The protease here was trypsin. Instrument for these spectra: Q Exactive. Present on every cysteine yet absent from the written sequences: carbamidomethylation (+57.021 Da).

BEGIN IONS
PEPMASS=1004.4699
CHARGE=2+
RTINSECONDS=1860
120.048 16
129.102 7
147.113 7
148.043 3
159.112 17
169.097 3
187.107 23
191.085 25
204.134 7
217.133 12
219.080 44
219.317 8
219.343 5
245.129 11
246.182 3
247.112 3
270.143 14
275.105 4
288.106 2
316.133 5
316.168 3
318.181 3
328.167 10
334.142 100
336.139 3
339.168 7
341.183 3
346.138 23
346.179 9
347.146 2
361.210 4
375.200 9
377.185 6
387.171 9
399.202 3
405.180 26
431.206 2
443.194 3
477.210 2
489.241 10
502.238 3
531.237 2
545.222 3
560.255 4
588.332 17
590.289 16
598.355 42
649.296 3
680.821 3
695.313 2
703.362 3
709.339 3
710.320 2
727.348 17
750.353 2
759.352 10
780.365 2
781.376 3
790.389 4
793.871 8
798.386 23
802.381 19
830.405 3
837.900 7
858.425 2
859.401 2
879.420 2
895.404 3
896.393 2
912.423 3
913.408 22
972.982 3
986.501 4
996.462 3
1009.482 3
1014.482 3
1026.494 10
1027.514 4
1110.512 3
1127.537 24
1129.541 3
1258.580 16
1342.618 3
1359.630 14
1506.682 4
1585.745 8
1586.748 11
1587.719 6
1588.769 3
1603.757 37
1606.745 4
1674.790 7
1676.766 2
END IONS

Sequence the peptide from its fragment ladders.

Precursor (2+) at m/z 1004.4699: neutral mass 2006.925 Da.

y-ion series, C-terminus onward, starting at 19.018 (water plus a proton):
y1 147.113: +128.095 = K
y2 204.134: +57.021 = G
y3 318.181: +114.047 = N
y4 375.200: +57.019 = G
y5 489.241: +114.041 = N
y6 590.289: +101.048 = T
y7 727.348: +137.059 = H
y8 798.386: +71.038 = A
y9 913.408: +115.022 = D
y10 1026.494: +113.086 = L/I
y11 1127.537: +101.043 = T
y12 1258.580: +131.043 = M
y13 1359.630: +101.050 = T
y14 1506.682: +147.052 = F
y16 1674.790: +168.108 = a gap that may be A + P (this step gives no order)
Difference between MH+ and the last y ion: 333.14 = a gap that may be F + W (this step gives no order)

In the b series, reading runs from the N-terminus and begins at a proton (1.007):
b2 187.107: +186.100 = a gap that may be S + V (this step gives no order)
b3 334.142: +147.035 = M(+15.99)
b4 405.180: +71.038 = A
b5 502.238: +97.058 = P
b6 649.296: +147.058 = F
b7 750.353: +101.057 = T

From these steps alone: <gap 186.100>M(+15.99)APFTMTLDAHTNGNGK. Any L could be I.

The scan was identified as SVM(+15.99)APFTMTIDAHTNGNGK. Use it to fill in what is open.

SV weighs 186.100, for the gap of 186.100.
Its calculated mass is 2006.919 Da, and the precursor gives 2006.925.

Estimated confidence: 0.99
What each peak is: y1-H2O 129.102; y1 147.113; a2 159.112; b2-H2O 169.097; b2 187.107; internal-M(+15.99)A-CO 191.085; y2 204.134; internal-PF-CO 217.133; internal-M(+15.99)A 219.080; internal-PF 245.129; internal-VM(+15.99) 247.112; b3-CH4SO 270.143; b3-H2O 316.133; internal-APF 316.168; y3 318.181; internal-MTI-H2O 328.167; b3 334.142; b4-CH4SO 341.183; internal-MTI 346.179; y4 375.200; a4 377.185; b4-H2O 387.171; b4 405.180; y5 489.241; b5 502.238; y6 590.289; b6 649.296; y7-H2O 709.339; y7-NH3 710.320; y7 727.348; b7 750.353; y8-H2O 780.365; y15-NH3++ 793.871; y8 798.386; y15++ 802.381; y16++ 837.900; y9-H2O 895.404; y9-NH3 896.393; y9 913.408; y10-NH3 1009.482; y10 1026.494; y11-NH3 1110.512; y11 1127.537; y12 1258.580; y13-NH3 1342.618; y13 1359.630; y14 1506.682; y15-H2O 1585.745; y15-H2O 13C 1586.748; y15 1603.757; y16 1674.790